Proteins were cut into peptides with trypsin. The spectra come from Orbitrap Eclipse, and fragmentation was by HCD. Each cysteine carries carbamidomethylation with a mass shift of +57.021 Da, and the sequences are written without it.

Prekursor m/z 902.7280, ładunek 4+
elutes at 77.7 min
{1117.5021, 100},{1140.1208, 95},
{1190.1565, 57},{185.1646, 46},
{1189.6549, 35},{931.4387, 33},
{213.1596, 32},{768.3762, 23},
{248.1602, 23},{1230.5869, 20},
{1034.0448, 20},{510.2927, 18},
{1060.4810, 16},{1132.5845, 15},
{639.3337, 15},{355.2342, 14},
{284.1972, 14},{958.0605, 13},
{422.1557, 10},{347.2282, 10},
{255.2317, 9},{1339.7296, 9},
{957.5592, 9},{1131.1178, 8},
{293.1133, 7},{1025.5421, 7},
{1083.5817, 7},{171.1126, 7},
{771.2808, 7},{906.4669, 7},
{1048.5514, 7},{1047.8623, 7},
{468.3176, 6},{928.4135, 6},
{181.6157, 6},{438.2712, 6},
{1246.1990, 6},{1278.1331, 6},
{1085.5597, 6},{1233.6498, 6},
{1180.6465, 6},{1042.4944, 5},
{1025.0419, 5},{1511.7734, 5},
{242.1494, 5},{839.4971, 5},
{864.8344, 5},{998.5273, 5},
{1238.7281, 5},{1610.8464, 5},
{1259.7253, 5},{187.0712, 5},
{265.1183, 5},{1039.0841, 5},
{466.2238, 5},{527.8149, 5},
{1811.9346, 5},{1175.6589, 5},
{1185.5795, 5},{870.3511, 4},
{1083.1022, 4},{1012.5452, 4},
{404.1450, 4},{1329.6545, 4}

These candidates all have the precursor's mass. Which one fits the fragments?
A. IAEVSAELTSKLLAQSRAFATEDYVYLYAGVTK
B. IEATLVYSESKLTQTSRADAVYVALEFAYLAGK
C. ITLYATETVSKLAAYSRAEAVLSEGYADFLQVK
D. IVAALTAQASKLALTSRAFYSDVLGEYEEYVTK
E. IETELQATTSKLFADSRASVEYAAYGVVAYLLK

Choice D (IVAALTAQASKLALTSRAFYSDVLGEYEEYVTK).

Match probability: 99%
Peak labels: {"171.1126": "VA internal", "185.1646": "a2", "187.0712": "GE internal", "213.1596": "b2", "242.1494": "VAA internal", "248.1602": "y2", "265.1183": "EY-28 internal", "284.1972": "b3", "293.1133": "EY internal", "347.2282": "y3", "355.2342": "b4", "404.1450": "EYE-18 internal", "422.1557": "EYE internal", "466.2238": "y7^2", "468.3176": "b5", "510.2927": "y4", "527.8149": "b11^2", "639.3337": "y5", "768.3762": "y6", "839.4971": "b9", "931.4387": "y7", "957.5592": "b19^2", "958.0605": "b19^2 isotope", "1039.0841": "b20^2", "1060.4810": "y8", "1117.5021": "y9", "1131.1178": "b22-18^2", "1132.5845": "y31^3", "1140.1208": "b22^2", "1180.6465": "b23-18^2", "1185.5795": "y20^2", "1189.6549": "b23^2", "1190.1565": "b23^2 isotope", "1230.5869": "y10", "1246.1990": "b24^2", "1329.6545": "y11"}